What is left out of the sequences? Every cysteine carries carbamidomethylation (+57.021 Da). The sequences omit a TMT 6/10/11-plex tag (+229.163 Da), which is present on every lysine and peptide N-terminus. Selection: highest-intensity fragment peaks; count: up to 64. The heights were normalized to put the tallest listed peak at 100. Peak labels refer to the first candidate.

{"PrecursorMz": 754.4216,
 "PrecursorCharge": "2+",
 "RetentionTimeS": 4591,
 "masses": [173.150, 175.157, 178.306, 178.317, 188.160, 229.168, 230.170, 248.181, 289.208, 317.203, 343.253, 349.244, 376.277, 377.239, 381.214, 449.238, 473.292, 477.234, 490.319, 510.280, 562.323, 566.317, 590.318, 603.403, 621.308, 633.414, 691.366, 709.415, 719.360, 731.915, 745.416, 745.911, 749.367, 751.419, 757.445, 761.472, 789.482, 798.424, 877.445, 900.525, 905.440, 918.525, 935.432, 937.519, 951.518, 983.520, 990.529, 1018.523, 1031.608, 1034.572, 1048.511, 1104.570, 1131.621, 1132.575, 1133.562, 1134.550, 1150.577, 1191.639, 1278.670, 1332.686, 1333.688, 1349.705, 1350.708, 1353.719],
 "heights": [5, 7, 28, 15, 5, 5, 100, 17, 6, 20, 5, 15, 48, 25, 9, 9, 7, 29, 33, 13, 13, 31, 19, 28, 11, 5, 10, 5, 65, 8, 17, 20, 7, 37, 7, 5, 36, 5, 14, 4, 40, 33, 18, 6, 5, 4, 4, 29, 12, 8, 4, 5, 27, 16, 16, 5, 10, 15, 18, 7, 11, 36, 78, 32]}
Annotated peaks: y1 376.28, y2 490.32, y3 603.40, y4 789.48, y5 918.53, y6 1031.61, y7 1191.64, b1 317.20, b2 477.23, b3 590.32, b4 719.36, b5 905.44, b6 1018.52, b7 1132.58, y2-NH3 473.29, a1 289.21, a2 449.24, a3 562.32, a4 691.37, a5 877.45, a6 990.53, a7 1104.57, parent-H2O++ 745.42, parent-NH3++ 745.91, tag ion 230.17
Rank 1: SCLEWLNK
Match confidence: low, 50%
Runners-up: SCIEWLNK - low, 50%
The I/L forms fit the peaks equally well.
Neutral mass: 1506.829 Da

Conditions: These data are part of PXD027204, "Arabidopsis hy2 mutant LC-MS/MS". The specimen is from Arabidopsis thaliana. Experimental condition: strain: Col-4; material: seedlings; genotype: wild type; medium: half-strength Murashige and Skoog, 1% sucrose, agar; fraction: 5. Proteins were digested with trypsin. Measured on Orbitrap Fusion Lumos (HCD).